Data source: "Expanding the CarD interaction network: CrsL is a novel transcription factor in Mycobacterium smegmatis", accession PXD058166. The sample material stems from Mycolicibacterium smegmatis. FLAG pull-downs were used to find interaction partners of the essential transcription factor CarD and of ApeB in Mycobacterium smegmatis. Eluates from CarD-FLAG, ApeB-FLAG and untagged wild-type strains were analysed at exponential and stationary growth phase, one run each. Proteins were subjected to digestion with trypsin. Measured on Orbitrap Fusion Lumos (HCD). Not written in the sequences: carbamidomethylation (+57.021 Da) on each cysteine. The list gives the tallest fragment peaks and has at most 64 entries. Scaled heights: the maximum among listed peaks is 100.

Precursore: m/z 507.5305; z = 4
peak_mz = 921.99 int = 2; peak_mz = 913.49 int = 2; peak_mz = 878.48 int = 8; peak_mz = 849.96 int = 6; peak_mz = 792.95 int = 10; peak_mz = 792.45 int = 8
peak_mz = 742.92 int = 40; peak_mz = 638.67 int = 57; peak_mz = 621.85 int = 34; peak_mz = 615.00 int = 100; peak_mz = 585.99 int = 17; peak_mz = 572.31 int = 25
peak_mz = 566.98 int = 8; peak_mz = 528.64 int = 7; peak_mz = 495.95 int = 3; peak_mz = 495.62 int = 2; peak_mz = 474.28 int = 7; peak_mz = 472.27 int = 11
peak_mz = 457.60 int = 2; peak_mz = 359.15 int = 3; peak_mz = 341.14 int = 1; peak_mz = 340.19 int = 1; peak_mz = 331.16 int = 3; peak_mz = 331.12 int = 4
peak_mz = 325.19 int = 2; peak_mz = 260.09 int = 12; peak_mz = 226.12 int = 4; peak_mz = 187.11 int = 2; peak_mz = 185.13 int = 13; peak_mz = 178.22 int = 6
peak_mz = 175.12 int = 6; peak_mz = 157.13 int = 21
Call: LASGDVNKVAEVVRDLWR
Posterior probability: 0.99
Modifications: none
Mass error: -1.5 ppm
Intensity explained: 95%
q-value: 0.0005
Protein's organism: Mycolicibacterium smegmatis
Order not fixed by the main ion series: A10-E11, V12-D15, L16-W17
Fragment assignments: 175.12 = y1, 474.28 = y3, 472.27 = y7++, 572.31 = y9++, 621.85 = y10++, 457.60 = y11+++, 742.92 = y12++, 495.62 = y12+++, 792.45 = y13++, 528.64 = y13+++, 849.96 = y14++, 566.98 = y14+++, 878.48 = y15++, 585.99 = y15+++, 921.99 = y16++, 615.00 = y16+++, 638.67 = y17+++, 185.13 = b2, 913.49 = y16-NH3++, 157.13 = a2, 260.09 = int SGD, 331.12 = int ASGD, 359.15 = int SGDV, 495.95 = y12+++ isotope, 792.95 = y13++ isotope